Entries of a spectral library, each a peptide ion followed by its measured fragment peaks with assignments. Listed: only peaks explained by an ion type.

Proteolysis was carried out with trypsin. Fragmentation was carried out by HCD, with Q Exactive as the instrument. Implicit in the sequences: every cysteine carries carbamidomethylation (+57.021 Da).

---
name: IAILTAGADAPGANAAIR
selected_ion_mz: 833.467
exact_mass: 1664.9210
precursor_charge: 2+
ions:
  157.1334: 19  # a2
  173.0918: 4  # int(TA)
  175.1188: 21  # y1
  185.1283: 80  # b2
  187.1440: 5  # int(LT-CO)
  197.1282: 9  # int(LT-H2O)
  199.1802: 10  # int(IL-CO)
  215.1388: 13  # int(LT)
  227.1751: 9  # int(IL)
  230.1131: 4  # int(TAG)
  244.0926: 4  # int(GAD)
  256.1653: 8  # int(AAI)
  268.1651: 19  # int(LTA-H2O)
  286.1757: 15  # int(LTA)
  288.2025: 4  # y2
  298.2121: 69  # b3
  301.1499: 4  # int(TAGA)
  310.2121: 15  # int(ILT-H2O)
  315.1295: 5  # int(AGAD)
  328.2226: 9  # int(ILT)
  340.1615: 5  # int(PGAN)
  359.2394: 6  # y3
  383.3009: 6  # a4
  399.2596: 19  # int(AILT)
  411.1982: 5  # int(PGANA)
  411.2960: 6  # b4
  430.2764: 5  # y4
  482.2352: 5  # int(PGANAA)
  494.3329: 6  # b5-H2O
  512.3437: 5  # b5
  544.3190: 5  # y5
  565.3705: 4  # b6-H2O
  672.3777: 6  # y7
  752.4036: 7  # y8-NH3
  769.4302: 100  # y8
  823.4441: 5  # y9-NH3
  840.4672: 93  # y9
  955.4942: 42  # y10
  1026.5327: 22  # y11
  1083.5532: 93  # y12
  1154.5907: 53  # y13
  1255.6384: 57  # y14
  1368.7247: 15  # y15
  1369.7257: 16  # y15 M+1
Reliability: very strong

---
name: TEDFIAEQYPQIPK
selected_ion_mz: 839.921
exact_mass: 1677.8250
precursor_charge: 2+
ions:
  120.0808: 14  # imm(F)
  129.1022: 14  # y1-H2O
  130.0862: 5  # y1-NH3
  136.0755: 8  # imm(Y)
  147.1126: 13  # y1
  201.0867: 4  # int(AE)
  203.1023: 33  # a2
  213.0867: 4  # b2-H2O
  226.1182: 44  # int(PQ)
  226.1546: 11  # y2-H2O
  231.0972: 44  # b2
  233.1645: 8  # int(FI-CO)
  235.1073: 16  # int(DF-CO)
  244.1652: 73  # y2
  245.0766: 8  # int(ED)
  258.1078: 3  # int(EQ)
  261.1591: 5  # int(FI)
  263.1022: 16  # int(DF)
  328.1132: 9  # b3-H2O
  329.1450: 11  # int(AEQ)
  339.2021: 42  # int(PQI)
  346.1238: 100  # b3
  357.2491: 12  # y3
  376.1862: 9  # int(DFI)
  389.1810: 8  # int(QYP)
  392.1444: 6  # int(EDF)
  465.1973: 28  # a4
  475.1828: 8  # b4-H2O
  492.2085: 9  # int(AEQY)
  493.1916: 25  # b4
  502.2652: 11  # int(YPQI)
  578.2820: 7  # a5
  582.3604: 56  # y5
  588.2654: 6  # b5-H2O
  606.2757: 5  # b5
  659.3024: 4  # b6-H2O
  745.4233: 15  # y6
  856.4548: 5  # y7-NH3
  873.4800: 9  # y7
  1002.5242: 17  # y8
  1073.5614: 51  # y9
  1097.4734: 4  # b9
  1186.6462: 14  # y10
  1333.7170: 4  # y11
  1448.7373: 6  # y12
Reliability: very strong

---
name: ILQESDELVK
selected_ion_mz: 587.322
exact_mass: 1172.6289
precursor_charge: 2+
ions:
  84.0448: 11  # imm(E-H2O)
  84.0812: 8  # imm(K-NH3)
  86.0968: 100  # imm(L/I)
  101.0712: 16  # imm(Q)
  102.0553: 2  # imm(E)
  129.1022: 10  # y1-H2O
  130.0862: 7  # y1-NH3
  147.1126: 15  # y1
  199.1803: 47  # a2
  203.0658: 2  # int(SD)
  215.1386: 1  # int(EL-CO)
  225.1227: 3  # int(EL-H2O)
  227.1750: 11  # b2
  230.1131: 2  # int(QE-CO)
  240.0974: 1  # int(QE-H2O)
  242.1496: 6  # int(LQ)
  243.1335: 2  # int(EL)
  245.0765: 4  # int(DE)
  246.1809: 7  # y2
  258.1081: 4  # int(QE)
  314.0971: 1  # int(ESD-H2O)
  332.1083: 5  # int(ESD)
  355.2335: 2  # b3
  358.1601: 2  # int(DEL)
  359.2645: 5  # y3
  371.1915: 1  # int(LQE)
  445.1921: 3  # int(SDEL)
  461.1489: 2  # int(ESDE)
  465.2319: 12  # y8-H2O²⁺
  470.2975: 2  # y4-H2O
  488.3072: 6  # y4
  603.3343: 2  # y5
  690.3658: 11  # y6
  819.4078: 15  # y7
  929.4559: 4  # y8-H2O
  930.4415: 13  # y8-NH3
  947.4673: 13  # y8
  1060.5499: 5  # y9
Reliability: very strong

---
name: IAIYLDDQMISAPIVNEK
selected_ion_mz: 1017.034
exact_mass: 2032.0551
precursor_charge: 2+
ions:
  147.1126: 7  # y1
  157.1333: 12  # a2
  183.1490: 8  # int(PI-CO)
  185.1282: 48  # b2
  201.1229: 4  # int(IS)
  211.1438: 11  # int(PI)
  244.0923: 11  # int(DQ)
  249.1592: 31  # int(IY-CO)
  258.1444: 8  # y2-H2O
  276.1548: 9  # y2
  277.1542: 30  # int(IY)
  298.2120: 45  # b3
  310.2119: 7  # int(PIV)
  343.1609: 4  # int(VNE)
  344.1448: 4  # int(LDD)
  348.1912: 22  # int(AIY)
  359.1190: 12  # int(DDQ)
  369.2128: 5  # int(ISAP)
  373.1707: 12  # y3-NH3
  375.1324: 5  # int(DQM)
  390.1976: 44  # y3
  390.2365: 13  # int(IYL)
  392.1806: 10  # int(YLD)
  424.2548: 9  # int(PIVN)
  433.2800: 17  # a4
  461.2751: 26  # b4
  472.2035: 5  # int(LDDQ)
  472.2398: 5  # y4-NH3
  489.2661: 37  # y4
  490.1596: 10  # int(DDQM)
  505.2657: 4  # int(IYLD)
  507.2080: 8  # int(YLDD)
  546.3648: 4  # a5
  553.2977: 12  # int(PIVNE)
  574.3601: 4  # b5
  602.3502: 4  # y5
  681.3926: 4  # y6-H2O
  682.3755: 8  # y6-NH3
  699.4023: 100  # y6
  770.4395: 30  # y7
  857.4712: 59  # y8
  932.4780: 5  # b8
  970.5559: 30  # y9
  1063.5114: 7  # b9
  1101.5959: 22  # y10
  1212.6320: 8  # y11-NH3
  1229.6572: 7  # y11
  1344.6816: 12  # y12
  1459.7096: 26  # y13
  1572.7936: 16  # y14
  1735.8549: 7  # y15
Reliability: very strong

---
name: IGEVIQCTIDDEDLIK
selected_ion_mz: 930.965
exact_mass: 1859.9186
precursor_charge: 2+
ions:
  129.1023: 22  # y1-H2O
  130.0862: 9  # y1-NH3
  143.1177: 5  # a2
  147.1127: 18  # y1
  171.1126: 35  # b2
  185.1648: 14  # int(VI-CO)
  187.0712: 20  # int(GE)
  187.1438: 7  # int(TI-CO)
  197.1282: 6  # int(TI-H2O)
  199.1804: 9  # int(LI-CO)
  201.1232: 17  # int(EV-CO)
  213.1595: 11  # int(VI)
  215.1389: 7  # int(TI)
  227.1752: 9  # int(LI)
  229.1182: 21  # int(EV)
  242.1496: 14  # int(IQ)
  260.1968: 10  # y2
  262.0851: 7  # int(CT)
  272.1580: 6  # a3
  286.1393: 55  # int(GEV)
  300.1551: 100  # b3
  341.2183: 7  # int(VIQ)
  360.1031: 5  # int(DDE)
  371.2286: 37  # a4
  373.2802: 10  # y3
  399.2234: 61  # b4
  473.1880: 5  # int(IDDE)
  475.1311: 8  # int(DDED)
  484.3135: 11  # a5
  488.3082: 11  # y4
  512.3080: 8  # b5
  617.3507: 12  # y5
  666.3113: 7  # y11-H2O²⁺
  732.3783: 18  # y6
  847.4037: 24  # y7
  960.4902: 15  # y8
  1061.5353: 26  # y9
  1204.5320: 8  # y10-NH3
  1221.5660: 39  # y10
  1331.6118: 11  # y11-H2O
  1332.6006: 38  # y11-NH3
  1349.6259: 29  # y11
  1462.7091: 31  # y12
Reliability: very strong